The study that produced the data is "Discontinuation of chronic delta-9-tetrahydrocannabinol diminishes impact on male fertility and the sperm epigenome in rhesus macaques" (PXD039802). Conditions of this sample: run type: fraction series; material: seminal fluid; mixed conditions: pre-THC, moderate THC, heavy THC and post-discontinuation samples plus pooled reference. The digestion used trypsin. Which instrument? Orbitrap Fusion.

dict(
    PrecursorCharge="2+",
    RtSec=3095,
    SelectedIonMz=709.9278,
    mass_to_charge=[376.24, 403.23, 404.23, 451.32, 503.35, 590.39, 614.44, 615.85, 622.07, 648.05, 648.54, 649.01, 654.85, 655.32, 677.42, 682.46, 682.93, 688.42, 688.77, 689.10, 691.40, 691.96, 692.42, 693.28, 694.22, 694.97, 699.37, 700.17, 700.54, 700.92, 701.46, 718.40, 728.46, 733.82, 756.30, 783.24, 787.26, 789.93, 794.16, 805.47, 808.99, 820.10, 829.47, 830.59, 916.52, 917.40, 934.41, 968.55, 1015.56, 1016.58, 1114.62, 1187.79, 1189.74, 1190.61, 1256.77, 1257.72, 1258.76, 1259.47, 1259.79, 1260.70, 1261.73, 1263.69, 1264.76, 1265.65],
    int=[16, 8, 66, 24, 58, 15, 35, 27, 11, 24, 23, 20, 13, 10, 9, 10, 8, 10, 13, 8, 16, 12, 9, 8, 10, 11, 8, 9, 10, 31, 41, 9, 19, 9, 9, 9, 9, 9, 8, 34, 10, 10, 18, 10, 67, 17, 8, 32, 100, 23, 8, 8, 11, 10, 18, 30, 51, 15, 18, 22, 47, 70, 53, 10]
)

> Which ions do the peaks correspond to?
451.32 is y1+ | 503.35 is b2+ | 590.39 is b3+ | 700.92 is precursor-H2O++ | 805.47 is b5+ | 829.47 is y4+ | 916.52 is y5+ | 968.55 is b6+ | 1015.56 is y6+ | 1016.58 is y6+ M+1

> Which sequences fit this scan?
{"[+304.2071]-VVSTNYK[+304.2071]": "99%"}

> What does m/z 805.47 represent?
mz=805.47; ion=b5+; description=the first 5 residues (VVSTN), charge 1+

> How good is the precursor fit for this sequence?
The calculated m/z comes out at 709.9286, for an error of -1.1 ppm.